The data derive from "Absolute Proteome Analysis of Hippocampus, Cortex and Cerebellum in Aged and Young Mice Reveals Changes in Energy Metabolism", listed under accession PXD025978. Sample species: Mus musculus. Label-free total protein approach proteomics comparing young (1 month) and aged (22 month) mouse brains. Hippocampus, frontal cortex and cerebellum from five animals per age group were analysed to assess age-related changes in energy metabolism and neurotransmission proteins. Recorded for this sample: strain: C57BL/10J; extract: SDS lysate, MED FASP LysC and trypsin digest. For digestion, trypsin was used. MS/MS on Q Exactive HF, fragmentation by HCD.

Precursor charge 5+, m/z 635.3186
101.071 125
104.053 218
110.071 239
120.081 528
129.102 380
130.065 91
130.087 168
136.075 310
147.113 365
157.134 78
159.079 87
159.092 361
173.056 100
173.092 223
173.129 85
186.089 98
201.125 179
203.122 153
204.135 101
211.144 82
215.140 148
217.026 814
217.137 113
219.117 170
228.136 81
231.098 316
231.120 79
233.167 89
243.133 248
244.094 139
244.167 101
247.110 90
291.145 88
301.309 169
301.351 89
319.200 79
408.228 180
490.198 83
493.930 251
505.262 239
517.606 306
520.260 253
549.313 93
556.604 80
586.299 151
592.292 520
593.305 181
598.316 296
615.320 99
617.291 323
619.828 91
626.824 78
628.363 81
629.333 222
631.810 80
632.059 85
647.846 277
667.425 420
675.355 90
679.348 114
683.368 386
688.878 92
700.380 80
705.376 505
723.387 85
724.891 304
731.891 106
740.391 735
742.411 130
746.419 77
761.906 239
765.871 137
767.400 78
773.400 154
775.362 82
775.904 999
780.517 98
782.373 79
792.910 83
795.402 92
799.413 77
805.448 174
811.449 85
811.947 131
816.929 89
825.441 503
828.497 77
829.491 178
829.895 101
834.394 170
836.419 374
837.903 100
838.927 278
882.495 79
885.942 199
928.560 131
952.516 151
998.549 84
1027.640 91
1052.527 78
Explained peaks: y1 +K (147.113), y3 +TA (319.200), y5 +GE (505.262), y6 +S (592.292), y7 +L (705.376), y8 +M (836.419), y10 +CI (1052.527), b11++ (598.316), b12++ +V (647.846), b13++ +A (683.368), b14++ +N (740.391), b14+++ (493.930), b15++ +A (775.904), b15+++ (517.606), b16++ +V (825.441), y1-H2O (129.102), y1-NH3 (130.087), y2-NH3 (201.125), b15-NH3++ (767.400), b16-NH3++ (816.929), int. DGA (244.094), imm. M (104.053)
Proposed peptide: KPRPTRAEGSDVANAVLDGADCIMLSGETAK, 90%
Calculated mass: 3171.5652 Da | Mass error: -2.7 ppm | Matched intensity: 38% | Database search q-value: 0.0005 | From protein: Pyruvate kinase PKM (Pkm, P52480) | Residues: 337-367 | Species: Mus musculus